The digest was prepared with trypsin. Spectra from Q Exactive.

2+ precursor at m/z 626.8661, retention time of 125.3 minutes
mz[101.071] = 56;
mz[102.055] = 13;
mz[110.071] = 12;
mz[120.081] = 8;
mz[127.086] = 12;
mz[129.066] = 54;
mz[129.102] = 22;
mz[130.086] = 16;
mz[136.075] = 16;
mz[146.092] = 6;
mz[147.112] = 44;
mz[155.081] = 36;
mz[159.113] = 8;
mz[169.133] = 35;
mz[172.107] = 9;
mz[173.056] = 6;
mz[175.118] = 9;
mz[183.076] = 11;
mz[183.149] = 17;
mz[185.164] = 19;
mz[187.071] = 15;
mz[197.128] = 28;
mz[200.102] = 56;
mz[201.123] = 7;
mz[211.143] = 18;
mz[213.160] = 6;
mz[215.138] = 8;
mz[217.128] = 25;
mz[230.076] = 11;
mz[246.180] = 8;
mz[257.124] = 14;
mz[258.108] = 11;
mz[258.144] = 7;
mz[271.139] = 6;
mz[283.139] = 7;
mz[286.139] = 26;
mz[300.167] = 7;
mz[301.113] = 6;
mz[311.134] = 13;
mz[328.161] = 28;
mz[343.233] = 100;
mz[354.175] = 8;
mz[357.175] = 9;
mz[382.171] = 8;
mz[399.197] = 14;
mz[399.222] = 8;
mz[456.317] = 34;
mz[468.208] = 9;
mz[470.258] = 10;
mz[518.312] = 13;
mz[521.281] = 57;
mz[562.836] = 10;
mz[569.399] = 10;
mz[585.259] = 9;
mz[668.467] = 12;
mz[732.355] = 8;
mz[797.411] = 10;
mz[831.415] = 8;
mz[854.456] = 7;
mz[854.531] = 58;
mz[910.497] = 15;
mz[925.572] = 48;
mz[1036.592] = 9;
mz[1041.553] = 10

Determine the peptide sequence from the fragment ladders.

Precursor m/z = 626.8661, charge = 2+, neutral mass = 1251.718 Da.

Series: y; read from: C-terminus; start: water plus a proton (19.018):
y1 147.112: +128.094 = K
y2 246.180: +99.068 = V
y3 343.233: +97.053 = P
y4 456.317: +113.084 = L/I
y5 569.399: +113.082 = L/I
y6 668.467: +99.068 = V
y 854.531: +186.064 = tentatively W, or A + D, or E + G, order unknown
y 925.572: +71.041 = A
Interval from the last y ion to the full peptide (MH+): 327.15 = unidentified residues

Start at 1.007 (a proton) and follow the b series from the N-terminus:
b 129.066: +128.059 = tentatively Q, or A + G, order unknown
b 200.102: +71.036 = A
b 328.161: +128.059 = Q
b 399.197: +71.036 = A
b 585.259: +186.062 = tentatively W, or A + D, or E + G, order unknown
b 797.411: +212.152 = tentatively L/I + V, order unknown
b 910.497: +113.086 = L/I
Delta (MH+ - H2O - last b): 324.22 = unidentified residues

These steps get as far as {128.059}AQA{186.062}VLLPVK, leaving the gaps open. L = Leu or Ile.

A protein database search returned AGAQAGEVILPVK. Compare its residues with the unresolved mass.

AG weighs 128.059, for the gap of 128.059.
GE weighs 186.064, for the gap of 186.062.
The peptide's calculated mass is 1251.719 Da.

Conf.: confident
Ion assignments:
  101.071 a(2)
  102.055 Imm-E
  129.066 b(2)
  129.102 y(1)-H2O
  130.086 y(1)-NH3
  147.112 y(1)
  169.133 int PV-CO
  172.107 a(3)
  183.149 int LP-CO
  185.164 int VI-CO
  187.071 int GE
  197.128 int PV
  200.102 b(3)
  211.143 int LP
  213.160 int VI
  246.180 y(2)
  257.124 int GAQ
  258.108 int AGE
  271.139 int AQA
  286.139 int GEV
  300.167 a(4)
  311.134 b(4)-NH3
  328.161 b(4)
  343.233 y(3)
  357.175 int AGEV
  382.171 b(5)-NH3
  399.197 b(5)
  399.222 int GEVI
  456.317 y(4)
  518.312 y(10)-H2O 2+
  562.836 y(11) 2+
  569.399 y(5)
  585.259 b(7)
  668.467 y(6)
  797.411 b(9)
  854.531 y(8)
  910.497 b(10)
  925.572 y(9)
  1036.592 y(10)-NH3